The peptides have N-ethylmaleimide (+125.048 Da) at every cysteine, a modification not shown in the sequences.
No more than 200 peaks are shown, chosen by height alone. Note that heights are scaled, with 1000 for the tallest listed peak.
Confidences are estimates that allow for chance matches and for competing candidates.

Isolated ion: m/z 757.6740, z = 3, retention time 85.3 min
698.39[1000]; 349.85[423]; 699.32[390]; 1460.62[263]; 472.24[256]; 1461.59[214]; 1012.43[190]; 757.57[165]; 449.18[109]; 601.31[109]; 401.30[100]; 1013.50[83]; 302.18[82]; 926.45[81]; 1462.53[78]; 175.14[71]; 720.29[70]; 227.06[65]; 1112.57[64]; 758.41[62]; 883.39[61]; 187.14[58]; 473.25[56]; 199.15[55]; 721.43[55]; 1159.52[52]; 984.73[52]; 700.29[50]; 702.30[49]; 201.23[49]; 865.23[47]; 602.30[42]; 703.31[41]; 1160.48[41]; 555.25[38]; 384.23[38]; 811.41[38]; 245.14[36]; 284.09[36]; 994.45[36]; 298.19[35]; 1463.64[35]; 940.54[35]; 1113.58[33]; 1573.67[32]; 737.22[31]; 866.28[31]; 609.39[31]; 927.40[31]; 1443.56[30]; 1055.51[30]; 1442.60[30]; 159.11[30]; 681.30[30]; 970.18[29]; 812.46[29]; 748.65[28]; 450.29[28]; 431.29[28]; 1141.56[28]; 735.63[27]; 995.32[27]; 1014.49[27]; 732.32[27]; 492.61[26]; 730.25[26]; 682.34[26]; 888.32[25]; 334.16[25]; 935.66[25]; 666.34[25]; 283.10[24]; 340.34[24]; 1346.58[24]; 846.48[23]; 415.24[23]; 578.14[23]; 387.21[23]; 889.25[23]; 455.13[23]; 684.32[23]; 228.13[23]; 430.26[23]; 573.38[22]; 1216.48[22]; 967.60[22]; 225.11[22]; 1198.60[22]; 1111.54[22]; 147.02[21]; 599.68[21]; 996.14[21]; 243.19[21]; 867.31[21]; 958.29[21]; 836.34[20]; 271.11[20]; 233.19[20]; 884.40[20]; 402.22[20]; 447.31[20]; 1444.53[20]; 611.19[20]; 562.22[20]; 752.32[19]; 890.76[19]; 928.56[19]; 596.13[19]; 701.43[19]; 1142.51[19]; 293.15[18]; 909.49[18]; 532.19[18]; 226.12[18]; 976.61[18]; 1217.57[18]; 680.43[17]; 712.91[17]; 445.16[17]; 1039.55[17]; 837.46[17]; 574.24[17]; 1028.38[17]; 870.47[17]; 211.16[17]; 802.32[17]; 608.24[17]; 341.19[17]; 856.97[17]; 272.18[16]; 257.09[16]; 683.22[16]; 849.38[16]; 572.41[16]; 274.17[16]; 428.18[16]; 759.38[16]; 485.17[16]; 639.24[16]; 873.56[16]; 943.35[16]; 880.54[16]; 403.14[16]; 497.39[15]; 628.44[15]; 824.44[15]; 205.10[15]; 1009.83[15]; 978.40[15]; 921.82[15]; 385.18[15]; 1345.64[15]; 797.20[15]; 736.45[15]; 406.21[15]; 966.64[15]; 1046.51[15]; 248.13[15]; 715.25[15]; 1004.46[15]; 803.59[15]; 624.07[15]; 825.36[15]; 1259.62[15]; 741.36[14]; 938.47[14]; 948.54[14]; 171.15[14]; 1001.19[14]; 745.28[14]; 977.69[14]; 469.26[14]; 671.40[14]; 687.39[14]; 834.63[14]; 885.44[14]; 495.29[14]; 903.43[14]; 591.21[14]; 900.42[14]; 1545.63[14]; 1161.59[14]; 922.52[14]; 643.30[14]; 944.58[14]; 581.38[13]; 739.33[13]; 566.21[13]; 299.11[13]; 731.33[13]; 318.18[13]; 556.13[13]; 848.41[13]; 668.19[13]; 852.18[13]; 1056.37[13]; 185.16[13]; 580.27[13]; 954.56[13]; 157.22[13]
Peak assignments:
- y1, 175.14
- b2-NH3, 283.10
- y6²⁺, 349.85
- y3-NH3, 384.23
- a3, 387.21
- y3, 401.30
- y3 13C, 402.22
- b3, 415.24
- y4 or b4, 472.24
- b5-H2O, 555.25
- b5-H2O 13C, 556.13
- b5, 573.38
- y5, 601.31
- y5 13C, 602.30
- y6-NH3, 681.30
- y6, 698.39
- y6 13C, 699.32
- b6-H2O, 702.30
- b6, 720.29
- y7, 811.41
- b7, 883.39
- b7 13C, 884.40
- y8, 926.45
- y8 13C, 927.40
- b8-H2O, 994.45
- b8-H2O 13C, 995.32
- b8, 1012.43
- b8 13C, 1013.50
- y9, 1055.51
- y9 13C, 1056.37
- y10, 1112.57
- y10 13C, 1113.58
- b9, 1159.52
- b9 13C, 1160.48
- b10, 1216.48
- b10 13C, 1217.57
- b12-H2O, 1442.60
- b12, 1460.62
- b12 13C, 1461.59
- b13, 1573.67
Leading candidate: (+42.01)-KEDGTFYEFGEDIPEAPER
Match confidence: 0.75
Precursor neutral mass: 2270.000 Da

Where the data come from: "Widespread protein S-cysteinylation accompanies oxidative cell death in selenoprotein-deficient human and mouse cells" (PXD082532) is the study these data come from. The study's record names Homo sapiens and Mus musculus. Recorded for this sample: extract: in-gel tryptic digest. Peptides were produced with trypsin as the protease. Spectra were recorded on Orbitrap Fusion Lumos using HCD fragmentation. Fragment m/z values are accurate only to about 0.5.